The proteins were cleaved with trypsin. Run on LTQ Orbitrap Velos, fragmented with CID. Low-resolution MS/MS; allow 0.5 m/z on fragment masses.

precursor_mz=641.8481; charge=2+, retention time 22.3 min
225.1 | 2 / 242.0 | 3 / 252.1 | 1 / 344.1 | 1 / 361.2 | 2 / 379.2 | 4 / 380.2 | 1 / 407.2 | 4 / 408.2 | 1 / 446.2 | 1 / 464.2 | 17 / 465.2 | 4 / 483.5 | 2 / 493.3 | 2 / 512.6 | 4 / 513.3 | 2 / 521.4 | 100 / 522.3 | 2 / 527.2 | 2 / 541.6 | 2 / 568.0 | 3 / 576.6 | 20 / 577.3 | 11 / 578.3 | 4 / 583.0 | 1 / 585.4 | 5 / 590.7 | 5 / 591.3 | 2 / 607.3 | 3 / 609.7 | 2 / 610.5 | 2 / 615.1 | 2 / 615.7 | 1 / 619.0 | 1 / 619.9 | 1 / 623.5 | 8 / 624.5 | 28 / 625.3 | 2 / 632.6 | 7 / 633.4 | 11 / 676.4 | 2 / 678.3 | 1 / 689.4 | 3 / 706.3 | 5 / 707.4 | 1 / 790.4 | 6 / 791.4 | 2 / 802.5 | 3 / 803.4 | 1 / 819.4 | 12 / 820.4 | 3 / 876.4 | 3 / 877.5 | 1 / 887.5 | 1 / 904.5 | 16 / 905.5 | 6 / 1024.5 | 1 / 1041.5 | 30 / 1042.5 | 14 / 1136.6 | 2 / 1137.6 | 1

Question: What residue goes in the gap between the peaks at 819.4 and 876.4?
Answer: The step is 57.0; glycine (G) has residue mass 57.0 and matches it.

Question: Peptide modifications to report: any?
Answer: No, there is none to report.

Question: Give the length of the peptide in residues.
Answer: It has 11 residues.

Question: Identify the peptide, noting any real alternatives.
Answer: IQHNNVIGPYK (0.99)

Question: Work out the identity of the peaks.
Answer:
- b2, 242.0
- b3, 379.2
- b3 13C, 380.2
- y3, 407.2
- y3 13C, 408.2
- y4, 464.2
- y9++, 521.4
- y5, 577.3
- y5 13C, 578.3
- y10++, 585.4
- b5, 607.3
- b6-NH3, 689.4
- b6, 706.3
- b6 13C, 707.4
- y7, 790.4
- b7-NH3, 802.5
- b7-NH3 13C, 803.4
- b7, 819.4
- b7 13C, 820.4
- b8, 876.4
- b8 13C, 877.5
- y8, 904.5
- y8 13C, 905.5
- y9, 1041.5
- y9 13C, 1042.5
- b10, 1136.6
- b10 13C, 1137.6

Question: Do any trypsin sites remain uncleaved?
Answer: None.

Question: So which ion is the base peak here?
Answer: The ion at m/z 521.4 is y9++, corresponding to the last 9 residues (HNNVIGPYK), charge 2+.

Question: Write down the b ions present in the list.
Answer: b2, b3, b5, b6, b7, b8 and b10.